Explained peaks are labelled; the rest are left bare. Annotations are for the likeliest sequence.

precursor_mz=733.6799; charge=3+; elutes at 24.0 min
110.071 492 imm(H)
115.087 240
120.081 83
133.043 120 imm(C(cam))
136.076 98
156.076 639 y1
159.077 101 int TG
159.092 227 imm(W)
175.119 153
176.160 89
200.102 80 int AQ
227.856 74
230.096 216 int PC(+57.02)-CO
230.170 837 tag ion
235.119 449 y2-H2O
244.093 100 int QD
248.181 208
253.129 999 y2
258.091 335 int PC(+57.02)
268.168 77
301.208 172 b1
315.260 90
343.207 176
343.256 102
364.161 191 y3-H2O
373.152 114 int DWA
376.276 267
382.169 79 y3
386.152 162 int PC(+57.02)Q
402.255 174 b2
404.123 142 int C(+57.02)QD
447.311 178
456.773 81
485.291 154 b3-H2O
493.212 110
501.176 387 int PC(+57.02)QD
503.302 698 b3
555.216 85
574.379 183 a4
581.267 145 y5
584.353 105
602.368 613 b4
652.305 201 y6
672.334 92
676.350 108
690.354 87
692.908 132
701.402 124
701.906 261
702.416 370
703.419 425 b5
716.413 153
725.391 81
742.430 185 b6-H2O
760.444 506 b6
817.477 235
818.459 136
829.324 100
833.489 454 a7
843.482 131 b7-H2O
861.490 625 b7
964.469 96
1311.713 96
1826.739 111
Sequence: (+229.16)-ATTVTGTPC(+57.02)QDWAAQEPH 99%
Modified residues: a TMT 6/10/11-plex tag on the N-terminus and carbamidomethylation on C9
Precursor mass error: -3.9 ppm
Matched intensity: 70%
Bond coverage: 12 of 17
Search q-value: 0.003
Protein's organism: Homo sapiens
Measured neutral mass: 2198.018 Da
Termini: one end was not made by the enzyme

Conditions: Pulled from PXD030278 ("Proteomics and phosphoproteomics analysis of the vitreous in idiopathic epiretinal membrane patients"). Organism(s): Homo sapiens. Recorded for this sample: material: vitreous humor. Peptides were produced with trypsin as the protease. Spectra were acquired by HCD fragmentation; the instrument was Orbitrap Exploris 480.